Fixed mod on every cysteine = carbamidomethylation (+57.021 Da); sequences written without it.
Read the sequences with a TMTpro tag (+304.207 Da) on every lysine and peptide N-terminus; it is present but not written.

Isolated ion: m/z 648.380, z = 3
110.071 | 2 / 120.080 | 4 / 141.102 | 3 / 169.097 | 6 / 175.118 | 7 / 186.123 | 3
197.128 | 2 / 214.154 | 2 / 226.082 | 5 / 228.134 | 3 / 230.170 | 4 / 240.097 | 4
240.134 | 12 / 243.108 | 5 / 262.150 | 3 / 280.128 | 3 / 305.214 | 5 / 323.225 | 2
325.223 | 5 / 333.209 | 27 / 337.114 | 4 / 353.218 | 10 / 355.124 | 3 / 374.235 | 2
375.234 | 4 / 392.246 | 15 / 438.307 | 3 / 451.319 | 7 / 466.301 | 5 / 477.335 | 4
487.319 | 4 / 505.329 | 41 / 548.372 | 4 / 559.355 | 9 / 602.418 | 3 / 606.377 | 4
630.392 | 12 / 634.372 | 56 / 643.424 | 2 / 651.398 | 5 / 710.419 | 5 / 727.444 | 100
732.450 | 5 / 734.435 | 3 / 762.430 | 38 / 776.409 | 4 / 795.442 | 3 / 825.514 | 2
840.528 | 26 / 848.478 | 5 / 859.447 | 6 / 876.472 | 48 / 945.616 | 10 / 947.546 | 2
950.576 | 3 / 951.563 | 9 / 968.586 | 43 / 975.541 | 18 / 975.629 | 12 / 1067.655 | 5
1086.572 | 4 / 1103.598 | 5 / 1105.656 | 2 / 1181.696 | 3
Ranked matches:
1. SLEQNVQLPAALLSR, 99%
Molecular formula: C79[13C]7H148N22[15N]2O26
Backbone bonds with an ion: 13 of 14
From protein: DNA replication licensing factor MCM7 (Mcm7, Q61881)
Protein positions: 500-514
Taxon: Mus musculus
Observed mass: 1942.118 Da
Peak annotations:
- 727.444: y7
- 634.372: b3
- 876.472: b5
- 968.586: y9
- 505.329: b2
- 762.430: b4
- 840.528: y8
- 975.541: b6
- 392.246: b1
- 630.392: y6
- 240.134: internal-PAA
- 353.218: internal-LPAA
- 559.355: y5
- 951.563: y9-17
- 175.118: y1
- 169.097: internal-PA
- 859.447: b5-17
- 1067.655: y10
- 848.478: a5
- 710.419: y7-17
- 305.214: whole tag
- 1103.598: b7
- 243.108: internal-QN
- 466.301: internal-PAALL
- 606.377: a3
- 375.234: y3
- 477.335: a2
- 487.319: b2-18
- 1086.572: b7-17
- 734.435: a4
- 141.102: internal-PA-28
- 228.134: internal-VQ
- 262.150: y2
- 950.576: y9-18
- 1181.696: y11
- 947.546: a6

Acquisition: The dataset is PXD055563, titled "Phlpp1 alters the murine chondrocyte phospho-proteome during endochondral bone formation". Sample: Mus musculus. Recorded for this sample: material: chondrocytes; extract: total protein (unenriched); fraction: 09. Cleaved with trypsin. MS/MS acquired on Orbitrap Fusion Lumos.